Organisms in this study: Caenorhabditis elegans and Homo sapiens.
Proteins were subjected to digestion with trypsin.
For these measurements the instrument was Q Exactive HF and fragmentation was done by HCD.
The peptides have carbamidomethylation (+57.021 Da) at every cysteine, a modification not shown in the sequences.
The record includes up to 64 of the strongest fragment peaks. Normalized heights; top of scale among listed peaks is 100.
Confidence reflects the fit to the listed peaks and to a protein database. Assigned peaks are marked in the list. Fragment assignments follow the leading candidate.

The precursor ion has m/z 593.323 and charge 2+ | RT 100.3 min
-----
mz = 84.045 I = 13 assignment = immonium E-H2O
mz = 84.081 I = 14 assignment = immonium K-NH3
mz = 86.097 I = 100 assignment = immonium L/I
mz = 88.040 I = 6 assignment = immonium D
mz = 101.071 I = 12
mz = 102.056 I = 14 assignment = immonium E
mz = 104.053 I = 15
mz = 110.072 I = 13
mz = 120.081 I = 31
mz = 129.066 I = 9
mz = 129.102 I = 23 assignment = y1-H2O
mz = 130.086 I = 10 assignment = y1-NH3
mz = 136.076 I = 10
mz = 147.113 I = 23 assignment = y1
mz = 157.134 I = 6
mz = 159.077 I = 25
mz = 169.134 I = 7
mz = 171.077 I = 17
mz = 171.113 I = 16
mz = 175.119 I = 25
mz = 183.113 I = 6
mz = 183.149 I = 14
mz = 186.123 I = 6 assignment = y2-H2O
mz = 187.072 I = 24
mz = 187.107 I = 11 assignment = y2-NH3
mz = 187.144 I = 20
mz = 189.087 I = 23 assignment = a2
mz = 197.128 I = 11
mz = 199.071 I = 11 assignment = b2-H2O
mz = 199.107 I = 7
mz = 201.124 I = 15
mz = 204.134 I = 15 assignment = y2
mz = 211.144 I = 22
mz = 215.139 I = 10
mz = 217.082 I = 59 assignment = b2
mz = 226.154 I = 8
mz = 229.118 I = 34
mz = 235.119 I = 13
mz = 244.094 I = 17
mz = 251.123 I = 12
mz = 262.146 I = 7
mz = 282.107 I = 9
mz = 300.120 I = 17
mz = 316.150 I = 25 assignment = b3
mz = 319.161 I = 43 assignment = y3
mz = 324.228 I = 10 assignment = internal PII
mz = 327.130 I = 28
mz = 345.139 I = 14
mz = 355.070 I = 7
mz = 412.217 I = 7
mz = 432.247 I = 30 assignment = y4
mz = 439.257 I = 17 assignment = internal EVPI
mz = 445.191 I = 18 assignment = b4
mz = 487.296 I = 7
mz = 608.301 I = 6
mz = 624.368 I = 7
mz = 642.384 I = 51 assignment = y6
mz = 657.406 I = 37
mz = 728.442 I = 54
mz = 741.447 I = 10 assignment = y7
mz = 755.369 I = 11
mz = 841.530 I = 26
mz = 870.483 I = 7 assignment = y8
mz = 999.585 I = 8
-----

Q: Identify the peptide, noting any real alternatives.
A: TDVEVPIIN[Deamidated]GK [almost certain, 99%]